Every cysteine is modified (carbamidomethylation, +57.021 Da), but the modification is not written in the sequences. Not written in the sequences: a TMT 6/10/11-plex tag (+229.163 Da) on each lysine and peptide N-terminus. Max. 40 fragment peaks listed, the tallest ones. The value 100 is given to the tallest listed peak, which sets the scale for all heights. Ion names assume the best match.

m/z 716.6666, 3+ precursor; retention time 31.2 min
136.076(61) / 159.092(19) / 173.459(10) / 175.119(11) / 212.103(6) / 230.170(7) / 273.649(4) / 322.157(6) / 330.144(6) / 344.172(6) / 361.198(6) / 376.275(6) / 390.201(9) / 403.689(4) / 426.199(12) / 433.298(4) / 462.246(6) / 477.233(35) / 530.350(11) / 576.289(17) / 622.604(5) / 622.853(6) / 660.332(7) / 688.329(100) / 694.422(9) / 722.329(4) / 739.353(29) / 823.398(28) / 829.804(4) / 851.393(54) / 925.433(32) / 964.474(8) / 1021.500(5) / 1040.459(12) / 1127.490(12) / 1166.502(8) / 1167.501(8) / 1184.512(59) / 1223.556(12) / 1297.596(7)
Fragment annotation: 136.076 (imm Y), 159.092 (imm W), 175.119 (y1), 212.103 (internal-PN), 230.170 (intact tag), 344.172 (y2-NH3), 361.198 (y2), 390.201 (b1), 462.246 (y3), 477.233 (b2), 576.289 (y4), 660.332 (a4), 688.329 (b4), 722.329 (y5-NH3), 739.353 (y5), 823.398 (a5), 851.393 (b5), 925.433 (y6), 964.474 (b6), 1021.500 (b7), 1040.459 (y7), 1127.490 (y8), 1166.502 (y9-H2O), 1167.501 (y9-H2O isotope), 1184.512 (y9), 1223.556 (b9), 1297.596 (y10)
Assignment: CSPNYLGSDWYNTWR
ID confidence: 0.99
Elemental formula: C94[13C]4H135N24[15N]O28S
Calculated mass: 2146.9734 Da
Precursor error: +2.1 ppm
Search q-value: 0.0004
Protein: Sperm microtubule inner protein 6 (SPMIP6, Q8NCR6)
Residues: 97-111
Protein's organism: Homo sapiens
Stretches of unproven order: P3-N4

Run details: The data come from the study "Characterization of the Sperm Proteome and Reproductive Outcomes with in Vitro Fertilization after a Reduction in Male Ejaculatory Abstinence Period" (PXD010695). Sample source (organism): Homo sapiens. Recorded for this sample: material: sperm from semen; clinical group: normal. Enzyme used for proteolysis: trypsin. Spectra were recorded on Orbitrap Fusion using HCD fragmentation.